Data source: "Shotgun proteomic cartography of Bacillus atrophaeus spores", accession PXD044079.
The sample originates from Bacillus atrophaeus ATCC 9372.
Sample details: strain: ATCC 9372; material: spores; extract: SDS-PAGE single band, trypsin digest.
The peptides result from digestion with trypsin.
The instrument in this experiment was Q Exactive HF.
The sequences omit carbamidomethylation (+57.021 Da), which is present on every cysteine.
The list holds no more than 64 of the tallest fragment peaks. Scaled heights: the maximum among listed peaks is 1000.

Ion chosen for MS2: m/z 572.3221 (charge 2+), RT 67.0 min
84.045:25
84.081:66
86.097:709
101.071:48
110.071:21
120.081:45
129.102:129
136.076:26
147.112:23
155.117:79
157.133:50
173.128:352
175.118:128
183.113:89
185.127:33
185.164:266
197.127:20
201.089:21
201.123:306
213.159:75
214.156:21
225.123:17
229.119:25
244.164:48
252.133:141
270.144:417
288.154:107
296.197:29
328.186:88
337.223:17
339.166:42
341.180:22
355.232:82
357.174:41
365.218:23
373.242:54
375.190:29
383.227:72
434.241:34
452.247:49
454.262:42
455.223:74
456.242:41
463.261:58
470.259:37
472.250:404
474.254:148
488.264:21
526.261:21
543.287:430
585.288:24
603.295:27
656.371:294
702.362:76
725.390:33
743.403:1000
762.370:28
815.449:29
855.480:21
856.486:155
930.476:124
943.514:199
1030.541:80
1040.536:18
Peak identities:
84.045  imm(E-H2O)
86.097  imm(L/I)
157.133  int(LA-CO)
173.128  a2
175.118  y1
183.113  b2-H2O
185.127  int(LA)
201.123  b2
270.144  b3-H2O
288.154  b3
383.227  b4-H2O
455.223  y4-NH3
463.261  y9-H2O++
470.259  b5-H2O
472.250  y4
526.261  y5-NH3
543.287  y5
656.371  y6
725.390  y7-H2O
743.403  y7
856.486  y8
943.514  y9
1030.541  y10
Proposed peptide: LSSISLAPAER
Match confidence: high
Mass error: +0.1 ppm; Bonds covered: 8 of 10; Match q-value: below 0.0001; Protein match: Spore copper-dependent laccase (Outer coat) (BATR1942_00660, A0ABN3Z8T9); Position in protein: 289-299; Residues whose order the peaks leave open: P8-E10